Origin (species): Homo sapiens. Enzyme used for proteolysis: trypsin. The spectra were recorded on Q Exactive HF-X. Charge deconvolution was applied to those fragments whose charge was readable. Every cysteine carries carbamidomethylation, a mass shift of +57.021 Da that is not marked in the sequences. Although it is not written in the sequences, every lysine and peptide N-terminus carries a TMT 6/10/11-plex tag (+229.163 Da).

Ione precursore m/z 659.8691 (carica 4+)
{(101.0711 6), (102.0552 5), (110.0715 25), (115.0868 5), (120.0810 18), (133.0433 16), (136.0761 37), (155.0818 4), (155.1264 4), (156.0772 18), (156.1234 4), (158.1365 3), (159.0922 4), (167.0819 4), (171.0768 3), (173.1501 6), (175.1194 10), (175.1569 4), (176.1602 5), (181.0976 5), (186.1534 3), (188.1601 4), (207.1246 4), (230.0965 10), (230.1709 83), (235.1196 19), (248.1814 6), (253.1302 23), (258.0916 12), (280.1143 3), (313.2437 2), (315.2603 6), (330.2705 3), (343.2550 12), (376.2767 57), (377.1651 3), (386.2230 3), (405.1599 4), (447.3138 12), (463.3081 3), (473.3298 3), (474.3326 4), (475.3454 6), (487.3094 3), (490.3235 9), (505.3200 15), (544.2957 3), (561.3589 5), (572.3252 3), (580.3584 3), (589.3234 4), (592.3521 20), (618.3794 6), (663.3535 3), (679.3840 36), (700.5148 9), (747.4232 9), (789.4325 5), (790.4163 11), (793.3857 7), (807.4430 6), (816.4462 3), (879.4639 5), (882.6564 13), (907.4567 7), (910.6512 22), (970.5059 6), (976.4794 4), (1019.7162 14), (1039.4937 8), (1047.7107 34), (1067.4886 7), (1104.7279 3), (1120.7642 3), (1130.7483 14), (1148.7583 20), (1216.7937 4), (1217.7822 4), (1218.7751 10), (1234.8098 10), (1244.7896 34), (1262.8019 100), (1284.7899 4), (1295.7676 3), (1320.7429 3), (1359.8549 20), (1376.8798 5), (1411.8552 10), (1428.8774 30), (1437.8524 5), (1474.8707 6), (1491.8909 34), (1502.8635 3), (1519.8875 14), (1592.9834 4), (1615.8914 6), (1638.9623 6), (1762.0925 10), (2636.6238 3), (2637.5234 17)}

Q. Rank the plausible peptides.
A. IKPIHTNPCFYQSSEK (very high, 99%)

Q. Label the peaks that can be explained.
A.
1262.80	b7
230.17	whole tag
376.28	y1
136.08	imm Y
679.38	y4
1047.71	b5
1491.89	a9
1244.79	b7-18
110.07	imm H
910.65	b4
1359.85	b8
1148.76	b6
592.35	y3
120.08	imm F
133.04	imm C(cam)
505.32	y2
1519.89	b9
1019.72	a5
1130.75	b6-18
882.66	a4
258.09	PC internal
343.26	b1
447.31	b4-17^2
790.42	y5-17
230.10	PC-28 internal
1234.81	a7
700.51	b2
101.07	imm Q
807.44	y5
970.51	y6
315.26	a1
102.06	imm E
789.43	y5-18
405.16	PCF internal
487.31	y2-18
1120.76	a6
1502.86	b9-17

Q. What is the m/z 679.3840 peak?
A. The m/z 679.3840 peak is y4, meaning the last 4 residues (SSEK), charge 1+.

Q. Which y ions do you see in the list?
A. y1, y2, y3, y4, y5 and y6.

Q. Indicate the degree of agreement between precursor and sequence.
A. The calculated m/z comes out at 659.8673, for an error of +2.7 ppm.

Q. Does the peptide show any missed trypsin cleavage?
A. None present.